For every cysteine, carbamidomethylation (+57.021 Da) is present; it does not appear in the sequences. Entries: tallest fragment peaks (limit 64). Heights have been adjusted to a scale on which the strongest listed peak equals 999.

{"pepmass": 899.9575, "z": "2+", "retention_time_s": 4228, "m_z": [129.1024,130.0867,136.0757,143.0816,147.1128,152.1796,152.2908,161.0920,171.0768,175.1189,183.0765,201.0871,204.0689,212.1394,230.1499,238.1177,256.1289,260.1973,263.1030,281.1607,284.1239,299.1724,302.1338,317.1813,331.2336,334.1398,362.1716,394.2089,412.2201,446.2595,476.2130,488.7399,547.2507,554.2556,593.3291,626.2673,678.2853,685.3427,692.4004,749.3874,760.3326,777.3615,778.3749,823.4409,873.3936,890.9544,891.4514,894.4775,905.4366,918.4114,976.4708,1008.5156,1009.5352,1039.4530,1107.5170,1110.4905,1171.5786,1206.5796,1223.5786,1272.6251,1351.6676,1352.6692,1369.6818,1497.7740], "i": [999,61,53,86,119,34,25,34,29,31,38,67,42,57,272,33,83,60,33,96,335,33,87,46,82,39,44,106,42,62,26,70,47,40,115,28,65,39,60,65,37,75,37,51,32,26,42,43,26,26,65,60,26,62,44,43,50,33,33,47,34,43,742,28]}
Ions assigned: {"y1-H2O+": 129.10, "y12+": 1369.68, "b3-H2O+": 284.12, "int TK": 230.15, "y1+": 147.11, "y5+": 593.33, "b3+": 302.13, "y3+": 331.23, "b9++": 488.74, "b2+": 201.09, "y13++": 749.39, "b9+": 976.47, "y4+": 446.26, "y1-NH3+": 130.09, "y6+": 692.40, "y2+": 260.20, "y9+": 1008.52, "int TK-H2O": 212.14, "imm. Y": 136.08, "y7+": 823.44, "y10+": 1171.58, "int PTYNA": 547.25, "y11+": 1272.63, "int STK": 317.18, "int PTY": 362.17, "b10+": 1107.52, "y12-NH3+": 1352.67, "y8+": 894.48, "parent-NH3++": 891.45, "b4-H2O+": 412.22, "b10++": 554.26, "y12++": 685.34, "int FDA": 334.14, "b2-H2O+": 183.08, "y12-H2O+": 1351.67, "int STK-H2O": 299.17, "b11+": 1206.58, "int FD": 263.10, "y13+": 1497.77, "int PTYN": 476.21, "b8+": 905.44, "parent-H2O++": 890.95}
Suggested sequence: [+42.0106]-ASTKPTYNAMVFDAIK
ID confidence: 0.99
Source protein: Histone H1 (Esi_0059_0085, D8LQ80)
Protein's organism: Ectocarpus siliculosus
Measured neutral mass: 1797.900 Da
Residues whose order the peaks leave open: A1-S2

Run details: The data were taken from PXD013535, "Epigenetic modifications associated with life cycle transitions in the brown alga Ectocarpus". The sample was prepared from Ectocarpus siliculosus. Digestion was done with trypsin. Spectra were recorded on Q Exactive HF-X using HCD fragmentation.